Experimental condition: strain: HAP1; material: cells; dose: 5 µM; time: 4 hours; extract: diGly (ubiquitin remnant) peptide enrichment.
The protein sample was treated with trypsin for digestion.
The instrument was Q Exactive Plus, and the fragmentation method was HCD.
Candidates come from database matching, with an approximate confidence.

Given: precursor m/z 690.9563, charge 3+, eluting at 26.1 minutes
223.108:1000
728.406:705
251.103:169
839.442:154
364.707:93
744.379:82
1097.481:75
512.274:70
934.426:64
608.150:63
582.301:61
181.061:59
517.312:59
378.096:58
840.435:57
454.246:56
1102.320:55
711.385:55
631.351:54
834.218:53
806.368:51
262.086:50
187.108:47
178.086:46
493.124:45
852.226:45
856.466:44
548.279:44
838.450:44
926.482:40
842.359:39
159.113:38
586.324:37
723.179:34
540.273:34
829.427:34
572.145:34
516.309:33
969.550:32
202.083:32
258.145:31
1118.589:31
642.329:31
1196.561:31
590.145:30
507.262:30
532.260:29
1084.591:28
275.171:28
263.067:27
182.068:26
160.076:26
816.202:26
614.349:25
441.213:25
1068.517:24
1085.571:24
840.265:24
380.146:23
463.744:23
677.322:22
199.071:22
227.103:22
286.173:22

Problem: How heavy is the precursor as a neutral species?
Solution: (m/z − 1.00728) × 3 = 2069.847 Da.

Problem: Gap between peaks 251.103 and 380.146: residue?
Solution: Gap of 129.043 observed, consistent with residue mass 129.043 for glutamate (E).

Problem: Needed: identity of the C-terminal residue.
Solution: Lysine, symbol K.

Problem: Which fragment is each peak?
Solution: y2 = 275.171 | y3 = 517.312 | y4 = 631.351 | y5 = 728.406 | y5²⁺ = 364.707 | y6 = 856.466 | y7 = 969.550 | b2 = 251.103 | b3 = 380.146 | b7 = 840.265 | b9 = 1102.320 | y2-NH3 = 258.145 | y5-NH3 = 711.385 | y6-NH3 = 839.442 | a2 = 223.108 | int DDM(ox) = 378.096 | int DDDM(ox) = 493.124 | int QPNK(gg) = 582.301

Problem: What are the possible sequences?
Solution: SYEDDDDM(ox)DLQPNK(gg)QK
Probability: 99%
Likely co-fragmented peptide: SVVYQETNGETR/2 at m/z 691.83, with b2 = 187.108 | y6 = 677.322 | y7 = 806.368 | y8 = 934.426 | y9 = 1097.481 | y10 = 1196.561